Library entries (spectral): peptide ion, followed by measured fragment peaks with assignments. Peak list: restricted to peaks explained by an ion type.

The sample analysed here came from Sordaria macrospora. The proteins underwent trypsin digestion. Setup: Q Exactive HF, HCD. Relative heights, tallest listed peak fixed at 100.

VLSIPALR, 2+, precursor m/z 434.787
70.066 10 immonium P
72.082 84 immonium V
86.097 100 immonium L/I
141.102 3 internal PA-CO
169.098 5 internal PA
173.129 5 internal LS-CO
175.120 23 y1
185.165 90 a2
201.123 20 internal LS
213.160 36 b2
282.182 32 b3-H2O
300.191 13 b3
439.268 18 y4-NH3
456.294 64 y4
569.379 5 y5
656.412 72 y6
769.488 5 y7
Estimated confidence: firm

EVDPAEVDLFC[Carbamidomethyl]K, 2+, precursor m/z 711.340
102.056 26 a1
120.081 20 immonium F
129.103 25 y1-H2O
130.087 9 y1-NH3
133.043 6 immonium C(cam)
141.103 30 internal PA-CO
147.114 25 y1
169.098 38 internal PA
173.093 10 internal AE-CO
185.093 22 internal DP-CO
201.088 10 internal AE
201.124 100 a2
211.109 53 b2-H2O
213.088 18 internal DP
229.118 20 b2
284.124 18 internal DPA
298.141 44 internal PAE
300.158 6 internal AEV
307.144 58 y2
326.136 9 b3-H2O
344.148 10 b3
397.210 8 internal PAEV
413.167 20 internal DPAE
423.186 10 b4-H2O
454.213 38 y3
494.229 8 b5-H2O
512.235 30 b5
567.297 34 y4
682.322 43 y5
781.391 43 y6
910.434 44 y7
981.471 29 y8
1078.528 53 y9
1193.542 20 y10
Estimated confidence: firm

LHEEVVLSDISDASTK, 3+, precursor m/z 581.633
129.102 10 y1-H2O
130.087 4 y1-NH3
147.113 11 y1
173.129 5 internal LS-CO
175.072 3 internal SD-CO
187.073 3 internal DA
201.124 20 internal LS
203.067 6 internal SD
223.156 3 a2
248.161 12 y2
251.150 23 b2
274.103 4 internal SDA
298.139 5 internal LSD-H2O
316.149 5 internal LSD
335.192 12 y3
380.194 12 b3
396.153 4 internal HEE
406.230 14 y4
495.222 4 internal HEEV
509.235 24 b4
521.258 5 y5
590.274 3 y6-H2O
608.299 100 b5
679.374 4 a6
707.372 49 b6
721.372 20 y7
820.451 10 b7
836.403 21 y8
905.429 3 y9-H2O
923.434 30 y9
1022.530 5 b9
1036.525 4 y10
Estimated confidence: firm